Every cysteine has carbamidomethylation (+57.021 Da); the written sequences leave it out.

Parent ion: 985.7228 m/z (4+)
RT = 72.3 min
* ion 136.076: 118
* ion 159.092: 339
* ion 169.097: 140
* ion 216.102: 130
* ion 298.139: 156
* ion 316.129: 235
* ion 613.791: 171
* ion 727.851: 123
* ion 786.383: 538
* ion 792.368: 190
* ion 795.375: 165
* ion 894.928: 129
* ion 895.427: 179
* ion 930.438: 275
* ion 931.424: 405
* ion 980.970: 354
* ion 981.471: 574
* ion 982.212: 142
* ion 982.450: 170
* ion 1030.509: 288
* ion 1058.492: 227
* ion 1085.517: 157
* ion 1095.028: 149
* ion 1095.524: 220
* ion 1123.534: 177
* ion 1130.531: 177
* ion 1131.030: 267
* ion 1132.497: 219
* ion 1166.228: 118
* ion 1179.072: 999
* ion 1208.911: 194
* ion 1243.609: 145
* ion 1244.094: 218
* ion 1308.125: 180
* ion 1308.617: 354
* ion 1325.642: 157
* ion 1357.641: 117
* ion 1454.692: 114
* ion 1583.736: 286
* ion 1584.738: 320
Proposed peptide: WEEELSRQPAVEEPAEVTATVLASRDDHGAPFSCR (fairly confident, 90%)
Monoisotopic mass: 3938.8493 Da
Explained intensity: 83%
Backbone bonds with an ion: 13 of 34
From protein: Intercellular adhesion molecule 3 (ICAM3, P32942)
Species: Homo sapiens
Precursor neutral mass: 3938.862 Da
Order not shown by the fragments: W1-E2, E3-R7, P9-A10, T18-A19, T20-D27, H28-R35
Interpreted peaks:
159.09 → Imm-W
169.10 → internal PA
298.14 → internal EPA
316.13 → b2
613.79 → b10++
727.85 → b12++
786.38 → y22+++
792.37 → b13++
894.93 → y16++
895.43 → y16++ 13C
930.44 → b7
931.42 → y8
980.97 → y18++
981.47 → prec-NH3++++
1030.51 → y19++
1058.49 → b8
1095.03 → y20++
1095.52 → y20++ 13C
1130.53 → y21++
1131.03 → y21++ 13C
1179.07 → y22++
1208.91 → y33+++
1243.61 → y23++
1308.13 → y24++
1308.62 → b11-NH3
1325.64 → b11
1357.64 → y25++
1454.69 → b12
1583.74 → b13
1584.74 → b13 13C

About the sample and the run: Derived from Homo sapiens. Conditions of this sample: extract: whole proteome; method: triplex SILAC (light/medium/heavy), basic reversed-phase fractionation, Q Exactive; silac mix: light DMSO, medium lenalidomide 1 uM, heavy lenalidomide 10 uM; fraction: 03. The proteins had been digested by trypsin. Peptides were fragmented with HCD.